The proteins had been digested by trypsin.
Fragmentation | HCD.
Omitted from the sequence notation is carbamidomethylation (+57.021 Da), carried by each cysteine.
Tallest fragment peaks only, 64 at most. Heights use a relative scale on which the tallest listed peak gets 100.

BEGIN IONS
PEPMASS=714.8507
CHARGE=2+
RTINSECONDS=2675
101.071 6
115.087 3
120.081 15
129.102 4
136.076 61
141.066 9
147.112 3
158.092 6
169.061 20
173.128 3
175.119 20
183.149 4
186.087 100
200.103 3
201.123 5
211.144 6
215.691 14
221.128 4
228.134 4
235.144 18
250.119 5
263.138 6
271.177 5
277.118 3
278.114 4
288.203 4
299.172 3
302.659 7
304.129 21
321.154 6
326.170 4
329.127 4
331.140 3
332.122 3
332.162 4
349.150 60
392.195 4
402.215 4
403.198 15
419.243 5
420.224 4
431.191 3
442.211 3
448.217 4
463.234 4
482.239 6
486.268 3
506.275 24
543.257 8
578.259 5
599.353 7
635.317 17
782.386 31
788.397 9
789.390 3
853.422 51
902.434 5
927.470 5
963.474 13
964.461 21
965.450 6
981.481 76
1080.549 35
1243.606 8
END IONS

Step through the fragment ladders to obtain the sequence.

Neutral precursor mass: 1427.687 Da, from m/z 714.8507 at charge 2+.

y series, C-terminal residue first, counted from water plus a proton (19.018):
y1 175.119: +156.101 = R
y2 288.203: +113.084 = L/I
y3 419.243: +131.040 = M
y4 506.275: +87.032 = S
y5 635.317: +129.042 = E
y6 782.386: +147.069 = F
y7 853.422: +71.036 = A
y8 981.481: +128.059 = Q
y9 1080.549: +99.068 = V
y10 1243.606: +163.057 = Y
Final y -> MH+: 185.09 = a gap consistent with A + N, or G + Q

The b ladder begins at 1.007 (a proton) and is read from the N-terminus:
b2 186.087: +185.080 = a gap consistent with A + N, or G + Q
b3 349.150: +163.063 = Y
b4 448.217: +99.067 = V

These singly charged ions give only part of the sequence: (185.080 Da)YVQAFESMLR. L is written for L/I.

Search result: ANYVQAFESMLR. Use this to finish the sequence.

185.080: AN, 185.080 by calculation
Peptide mass: 1427.687 Da (calculated).

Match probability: 99%
Peak annotations: 186.087: b2+, 981.481: y8+, 136.076: imm. Y, 349.150: b3+, 853.422: y7+, 1080.549: y9+, 782.386: y6+, 506.275: y4+, 964.461: y8-NH3+, 175.119: y1+, 169.061: b2-NH3+, 235.144: int YV-CO, 635.317: y5+, 120.081: imm. F, 963.474: y8-H2O+, 1243.606: y10+, 158.092: a2+, 263.138: int YV, 482.239: y8-H2O++, 101.071: imm. Q, 321.154: a3+, 271.177: y2-NH3+, 419.243: y3+, 250.119: int NY-CO, 288.203: y2+, 228.134: int VQ, 402.215: y3-NH3+, 278.114: int NY, 420.224: a4+, 332.162: int SML, 448.217: b4+, 200.103: int QA, 332.122: b3-NH3+, 299.172: int VQA, 277.118: int FE, 331.140: b3-H2O+, 431.191: b4-NH3+
Likely interfering peptide: IPIFQPCAITVNPLDAGMGK (3+), giving 147.112: y1+, 211.144: b2+, 392.195: y4+, 463.234: y5+, 578.259: y6+, 599.353: b5+, 788.397: y8+, 902.434: y9+, 927.470: b8+